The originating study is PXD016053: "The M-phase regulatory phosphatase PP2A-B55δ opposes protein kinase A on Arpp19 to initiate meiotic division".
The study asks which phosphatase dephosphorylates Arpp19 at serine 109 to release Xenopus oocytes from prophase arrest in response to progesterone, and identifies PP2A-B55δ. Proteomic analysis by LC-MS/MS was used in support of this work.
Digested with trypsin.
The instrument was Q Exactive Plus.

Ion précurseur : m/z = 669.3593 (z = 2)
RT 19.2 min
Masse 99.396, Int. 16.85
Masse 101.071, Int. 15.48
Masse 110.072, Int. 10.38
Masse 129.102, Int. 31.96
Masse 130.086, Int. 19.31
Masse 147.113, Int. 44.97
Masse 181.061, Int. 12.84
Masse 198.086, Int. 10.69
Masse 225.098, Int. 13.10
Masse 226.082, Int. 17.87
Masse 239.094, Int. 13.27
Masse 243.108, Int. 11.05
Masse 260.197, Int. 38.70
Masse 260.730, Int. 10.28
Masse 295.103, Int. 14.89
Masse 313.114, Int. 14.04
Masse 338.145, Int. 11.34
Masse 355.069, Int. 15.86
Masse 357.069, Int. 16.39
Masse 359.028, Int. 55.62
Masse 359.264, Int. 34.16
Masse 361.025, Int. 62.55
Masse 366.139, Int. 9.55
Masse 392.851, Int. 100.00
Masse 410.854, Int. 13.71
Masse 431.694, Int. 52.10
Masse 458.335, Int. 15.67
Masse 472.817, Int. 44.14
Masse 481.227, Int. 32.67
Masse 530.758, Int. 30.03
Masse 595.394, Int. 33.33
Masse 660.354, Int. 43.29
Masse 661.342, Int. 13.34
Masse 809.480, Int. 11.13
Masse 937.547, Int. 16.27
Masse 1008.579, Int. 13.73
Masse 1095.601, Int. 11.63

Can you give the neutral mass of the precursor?
The neutral mass is 1336.704 Da, from (m/z − 1.00728) × 2.

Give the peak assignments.
147.113 -> y1 +K, 260.197 -> y2 +L, 359.264 -> y3 +V, 458.335 -> y4 +V, 595.394 -> y5 +H, 809.480 -> y7 +DV, 937.547 -> y8 +Q, 1008.579 -> y9 +A, 1095.601 -> y10 +S, 243.108 -> b2 +QN, 129.102 -> y1-H2O, 130.086 -> y1-NH3, 225.098 -> b2-H2O, 226.082 -> b2-NH3, 313.114 -> b3-NH3, 431.694 -> b8-H2O++, 481.227 -> b9-H2O++, 530.758 -> b10-H2O++, 101.071 -> a1, 660.354 -> precursor-H2O++, 110.072 -> immonium H

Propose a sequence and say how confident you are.
QNSAQDVHVVLK
Probability correct: 0.99
Also possible: -

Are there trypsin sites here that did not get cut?
Zero missed sites.

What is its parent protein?
NSFL1 cofactor p47 (nsfl1c.L, Q7ZYT4), residues 174 to 185 (shared; other genes: 1).

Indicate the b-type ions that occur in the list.
b2.